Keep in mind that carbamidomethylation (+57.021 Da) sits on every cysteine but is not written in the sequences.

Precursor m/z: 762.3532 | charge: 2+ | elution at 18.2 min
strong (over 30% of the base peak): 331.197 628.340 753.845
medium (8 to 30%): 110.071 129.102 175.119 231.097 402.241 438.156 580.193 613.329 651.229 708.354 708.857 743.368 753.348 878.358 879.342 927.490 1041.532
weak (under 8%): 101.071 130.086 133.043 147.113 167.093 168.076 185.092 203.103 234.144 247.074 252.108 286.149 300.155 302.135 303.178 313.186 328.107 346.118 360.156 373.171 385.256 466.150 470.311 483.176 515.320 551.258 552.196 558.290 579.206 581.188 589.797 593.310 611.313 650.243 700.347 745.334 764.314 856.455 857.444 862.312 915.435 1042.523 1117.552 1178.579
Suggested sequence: QGCHNAIDPEVQR (almost certain, 99%)
Modifications: only the fixed ones; Formula: C61H98N22O22S; Calculated mass: 1522.6947 Da; Error: -1.9 ppm; Intensity explained: 62%; Bond coverage: 9 of 12; From protein: Testin (TES, Q9UGI8); Residues: 362-374
Fragment ions: [(101.071, "a1"), (110.071, "H immonium"), (133.043, "C(cam) immonium"), (168.076, "b2-H2O"), (175.119, "y1"), (252.108, "int(HN)"), (286.149, "y2-NH3"), (300.155, "int(AID)"), (303.178, "y2"), (328.107, "b3-H2O"), (346.118, "b3"), (402.241, "y3"), (466.150, "b4-NH3"), (483.176, "b4"), (579.206, "b5-H2O"), (580.193, "b5-NH3"), (589.797, "y10++"), (611.313, "y5-NH3"), (628.340, "y5"), (650.243, "b6-H2O"), (651.229, "b6-NH3"), (743.368, "y6"), (753.348, "p-H2O++"), (753.845, "p-NH3++"), (764.314, "b7-NH3"), (856.455, "y7"), (878.358, "b8-H2O"), (879.342, "b8-NH3"), (927.490, "y8"), (1041.532, "y9")]

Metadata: Sample from Homo sapiens. Conditions of this sample: run type: fraction series; strain: MHCC97H; material: cells; health: hepatocellular carcinoma; method: Q Exactive, data-dependent LC-MS/MS. Acquired with HCD fragmentation.